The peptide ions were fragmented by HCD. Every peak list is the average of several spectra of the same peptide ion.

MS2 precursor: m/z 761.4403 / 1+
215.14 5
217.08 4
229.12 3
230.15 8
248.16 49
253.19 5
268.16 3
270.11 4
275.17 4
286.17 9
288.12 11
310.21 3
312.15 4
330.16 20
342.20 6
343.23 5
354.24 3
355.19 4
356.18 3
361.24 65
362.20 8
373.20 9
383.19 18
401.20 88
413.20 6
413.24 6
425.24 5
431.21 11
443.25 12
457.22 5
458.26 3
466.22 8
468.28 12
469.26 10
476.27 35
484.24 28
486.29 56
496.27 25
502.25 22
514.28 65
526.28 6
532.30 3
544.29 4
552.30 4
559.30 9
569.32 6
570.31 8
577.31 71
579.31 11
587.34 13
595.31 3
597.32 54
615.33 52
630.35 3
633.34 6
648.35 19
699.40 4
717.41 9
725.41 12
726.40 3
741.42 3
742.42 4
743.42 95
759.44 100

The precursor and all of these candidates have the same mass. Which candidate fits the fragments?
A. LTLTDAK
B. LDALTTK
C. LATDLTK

Selected: C, LATDLTK. Matches (b and y ions) = 4 for A, 6 for B and 9 for C.

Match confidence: secure, 99%
Peak labels:
m/z 215.14: int(LT)
m/z 217.08: int(TD)
m/z 229.12: int(DL)
m/z 230.15: y(2)-H2O
m/z 248.16: y(2)
m/z 270.11: int(ATD-H2O)
m/z 286.17: b(3)
m/z 288.12: int(ATD)
m/z 312.15: int(TDL-H2O)
m/z 330.16: int(TDL)
m/z 343.23: y(3)-H2O
m/z 361.24: y(3)
m/z 373.20: a(4)
m/z 383.19: b(4)-H2O
m/z 401.20: b(4)
m/z 431.21: int(TDLT)
m/z 476.27: y(4)
m/z 486.29: a(5)
m/z 496.27: b(5)-H2O
m/z 514.28: b(5)
m/z 559.30: y(5)-H2O
m/z 577.31: y(5)
m/z 587.34: a(6)
m/z 597.32: b(6)-H2O
m/z 615.33: b(6)
m/z 648.35: y(6)
m/z 743.42: precursor-H2O